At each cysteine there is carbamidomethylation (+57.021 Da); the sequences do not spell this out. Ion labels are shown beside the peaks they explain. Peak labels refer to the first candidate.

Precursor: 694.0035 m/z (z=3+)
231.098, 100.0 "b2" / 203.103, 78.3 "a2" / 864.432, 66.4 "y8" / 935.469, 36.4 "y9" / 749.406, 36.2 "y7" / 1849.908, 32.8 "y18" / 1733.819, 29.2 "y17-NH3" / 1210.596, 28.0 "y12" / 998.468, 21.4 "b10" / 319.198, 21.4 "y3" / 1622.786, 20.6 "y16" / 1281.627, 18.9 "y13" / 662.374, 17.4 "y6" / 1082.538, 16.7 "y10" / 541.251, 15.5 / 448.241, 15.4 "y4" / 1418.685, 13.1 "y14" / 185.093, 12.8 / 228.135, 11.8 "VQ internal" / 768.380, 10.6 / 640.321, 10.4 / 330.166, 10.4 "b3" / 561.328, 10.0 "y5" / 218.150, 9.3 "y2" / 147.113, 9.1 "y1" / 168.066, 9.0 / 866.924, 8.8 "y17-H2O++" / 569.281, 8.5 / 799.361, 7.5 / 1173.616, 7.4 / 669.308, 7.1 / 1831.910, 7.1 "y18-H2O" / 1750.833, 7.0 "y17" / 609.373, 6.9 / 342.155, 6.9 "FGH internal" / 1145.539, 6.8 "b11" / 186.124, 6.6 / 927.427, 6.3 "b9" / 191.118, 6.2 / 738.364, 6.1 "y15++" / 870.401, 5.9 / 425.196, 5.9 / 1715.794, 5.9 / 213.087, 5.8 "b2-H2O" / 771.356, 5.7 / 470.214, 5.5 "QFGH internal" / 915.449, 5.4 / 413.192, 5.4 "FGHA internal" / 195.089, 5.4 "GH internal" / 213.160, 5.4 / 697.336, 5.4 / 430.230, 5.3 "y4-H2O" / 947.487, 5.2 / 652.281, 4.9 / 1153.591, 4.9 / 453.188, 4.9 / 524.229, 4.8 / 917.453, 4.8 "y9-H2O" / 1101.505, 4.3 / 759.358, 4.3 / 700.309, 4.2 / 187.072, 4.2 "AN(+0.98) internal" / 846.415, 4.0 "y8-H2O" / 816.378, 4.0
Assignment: TEVQFGHAGAFAN(+0.98)STLETAK, 0.99
Mods: deamidation on N13 | Monoisotopic mass: 2078.9909 Da | Mass error: -1.1 ppm | Protein: ATP citrate synthase (BJF96_g365, A0A2J8D2Y1) | Residues: 296-315 | Organism: Verticillium dahliae | Observed mass: 2078.989 Da

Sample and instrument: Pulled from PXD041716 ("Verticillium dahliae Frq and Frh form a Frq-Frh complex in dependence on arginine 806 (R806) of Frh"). The sample derives from Verticillium dahliae JR2. The sample: strain: JR2; material: mycelium; medium: simulated xylem medium; time: 2 days; extract: GFP pull-down eluate. Proteins were digested with trypsin. Mass spectrometer used: Q Exactive HF. The peak lists were processed by MaxQuant, which moves fragments of known charge to their 1+ m/z.